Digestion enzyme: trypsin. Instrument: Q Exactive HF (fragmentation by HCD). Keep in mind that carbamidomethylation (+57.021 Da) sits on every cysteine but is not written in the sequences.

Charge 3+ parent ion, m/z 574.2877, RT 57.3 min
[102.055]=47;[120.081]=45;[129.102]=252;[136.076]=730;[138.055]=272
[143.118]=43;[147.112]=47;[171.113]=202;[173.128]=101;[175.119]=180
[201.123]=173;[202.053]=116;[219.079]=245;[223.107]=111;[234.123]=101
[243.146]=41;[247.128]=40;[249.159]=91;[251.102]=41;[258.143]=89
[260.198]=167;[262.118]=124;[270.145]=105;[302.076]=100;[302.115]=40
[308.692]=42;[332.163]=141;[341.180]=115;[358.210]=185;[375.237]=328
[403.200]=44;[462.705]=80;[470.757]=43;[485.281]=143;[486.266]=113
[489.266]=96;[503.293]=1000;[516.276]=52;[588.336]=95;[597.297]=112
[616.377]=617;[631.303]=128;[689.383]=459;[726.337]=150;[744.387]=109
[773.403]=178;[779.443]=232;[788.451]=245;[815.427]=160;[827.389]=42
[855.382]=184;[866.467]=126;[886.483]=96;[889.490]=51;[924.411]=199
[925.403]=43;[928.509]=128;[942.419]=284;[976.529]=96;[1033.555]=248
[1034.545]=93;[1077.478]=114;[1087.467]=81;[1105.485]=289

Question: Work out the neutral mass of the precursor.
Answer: Computed: 1719.841 Da. Method: (m/z − 1.00728) × 3.

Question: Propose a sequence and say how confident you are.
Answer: IDRPDEESYIQTVR
Confidence: 99%
Not ruled out: nothing close

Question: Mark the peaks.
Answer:
y4 503.293
immonium Y 136.076
y5 616.377
y3 375.237
b9 1105.485
b8 942.419
y6 779.443
b8-H2O 924.411
y3-NH3 358.210
b7 855.382
y1 175.119
a2 201.123
b6 726.337
y4-H2O 485.281
y7 866.467
a9 1077.478
y4-NH3 486.266
b5 597.297
int. SY-CO 223.107
b9-H2O 1087.467
b8-H2O²⁺ 462.705
immonium E 102.055
b8-NH3 925.403
a7 827.389
y5²⁺ 308.692
y4-H2O²⁺ 243.146
int. SY 251.102
Apparently also in the isolation window: LGSTVTVNDLK, 2+, precursor 573.82. Ions: y1 147.112, b2 171.113, b3 258.143, y2 260.198, y4 489.266, y5 588.336, y6 689.383, y7 788.451, y9 976.529, y10 1033.555